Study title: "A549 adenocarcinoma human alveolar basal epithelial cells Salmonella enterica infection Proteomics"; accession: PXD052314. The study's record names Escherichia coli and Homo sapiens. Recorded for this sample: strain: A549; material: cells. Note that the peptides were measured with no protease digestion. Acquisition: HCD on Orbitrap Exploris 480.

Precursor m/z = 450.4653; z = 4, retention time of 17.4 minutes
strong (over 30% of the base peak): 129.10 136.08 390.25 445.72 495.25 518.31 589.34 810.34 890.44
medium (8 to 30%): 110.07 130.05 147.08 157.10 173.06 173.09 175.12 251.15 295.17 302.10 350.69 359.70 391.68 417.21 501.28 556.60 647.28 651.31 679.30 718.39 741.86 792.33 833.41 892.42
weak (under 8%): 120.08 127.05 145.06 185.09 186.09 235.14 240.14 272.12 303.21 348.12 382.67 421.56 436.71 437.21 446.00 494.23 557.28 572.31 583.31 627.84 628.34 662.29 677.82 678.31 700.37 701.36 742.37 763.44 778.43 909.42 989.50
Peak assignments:
- 129.10: VG-CO internal
- 136.08: Y immonium
- 145.06: GD-CO internal
- 157.10: VG internal
- 173.06: GD internal
- 175.12: y1
- 186.09: GQ internal
- 240.14: y6^3
- 272.12: VGD internal
- 295.17: y5^2
- 302.10: GDE internal
- 303.21: y2
- 350.69: y6-H2O^2
- 359.70: y6^2
- 390.25: y3
- 417.21: y7^2
- 445.72: y8^2
- 494.23: KDSY internal
- 495.25: y9^2
- 501.28: y4-NH3
- 518.31: y4
- 556.60: y15^3
- 572.31: y5-NH3
- 589.34: y5
- 647.28: b6
- 677.82: y12^2
- 700.37: y6-H2O
- 701.36: y6-NH3
- 718.39: y6
- 741.86: y13^2
- 792.33: b7-H2O
- 810.34: b7
- 833.41: y7
- 890.44: y8
- 909.42: b8
- 989.50: y9
Rank 1: MGQKDSYVGDEAQSKR
Confidence: confident, 99%
Mass error: +0.3 ppm; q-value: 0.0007; Measured neutral mass: 1797.832 Da